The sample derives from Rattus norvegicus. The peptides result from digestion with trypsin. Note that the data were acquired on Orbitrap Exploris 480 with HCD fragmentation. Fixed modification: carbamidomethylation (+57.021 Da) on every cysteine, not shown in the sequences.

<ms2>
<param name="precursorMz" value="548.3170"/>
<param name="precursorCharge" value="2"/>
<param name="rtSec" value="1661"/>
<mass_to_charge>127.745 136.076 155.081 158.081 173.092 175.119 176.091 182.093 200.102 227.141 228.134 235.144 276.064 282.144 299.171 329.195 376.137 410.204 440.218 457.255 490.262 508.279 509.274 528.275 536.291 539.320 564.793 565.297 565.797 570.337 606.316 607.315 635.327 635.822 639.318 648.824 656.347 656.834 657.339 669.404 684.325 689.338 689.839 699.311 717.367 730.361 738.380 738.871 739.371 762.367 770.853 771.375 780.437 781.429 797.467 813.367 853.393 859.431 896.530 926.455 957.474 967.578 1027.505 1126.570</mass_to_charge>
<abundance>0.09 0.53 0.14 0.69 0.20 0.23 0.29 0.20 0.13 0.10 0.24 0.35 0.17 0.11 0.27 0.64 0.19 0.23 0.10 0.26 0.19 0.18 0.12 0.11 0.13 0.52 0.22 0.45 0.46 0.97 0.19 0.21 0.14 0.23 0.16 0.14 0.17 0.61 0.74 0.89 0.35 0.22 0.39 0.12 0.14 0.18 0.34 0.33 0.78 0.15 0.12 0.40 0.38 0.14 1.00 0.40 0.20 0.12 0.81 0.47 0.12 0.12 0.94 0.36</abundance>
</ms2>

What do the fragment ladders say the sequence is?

Neutral precursor mass: 1094.619 Da, from m/z 548.3170 at charge 2+.

y ladder, read from the C-terminal end, beginning with water plus a proton (19.018):
y1 175.119: +156.101 = R
y3 329.195: +154.076 = possibly G + P (order not shown)
y4 457.255: +128.060 = Q
y5 570.337: +113.082 = L/I
y6 669.404: +99.067 = V
y7 797.467: +128.063 = Q
y8 896.530: +99.063 = V
y9 967.578: +71.048 = A
Taking the last y ion from MH+ leaves 128.05 = Q

With a proton (1.007) as the starting point, the b ladder from the N-terminus reads:
b2 200.102: +199.095 = possibly A + Q (order not shown)
b3 299.171: +99.069 = V

Together the steps give QAVQVLQ[154.076]R, with each open stretch written as its mass. I and L are not distinguished.

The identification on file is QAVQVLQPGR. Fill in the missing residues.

154.076 = PG (calculated 154.074)
Its calculated mass is 1094.620 Da, and the precursor gives 1094.619.

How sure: very high
Marked peaks: y(1) (175.119); y(3) (329.195); y(4) (457.255); y(5) (570.337); y(6) (669.404); y(7) (797.467); y(8) (896.530); y(9) (967.578); b(2) (200.102); b(3) (299.171); y(4)-NH3 (440.218); y(7)-NH3 (780.437); b(2)-H2O (182.093); b(3)-NH3 (282.144); b(4)-NH3 (410.204); b(5)-H2O (508.279); b(5)-NH3 (509.274); precursor-H2O^2 (539.320)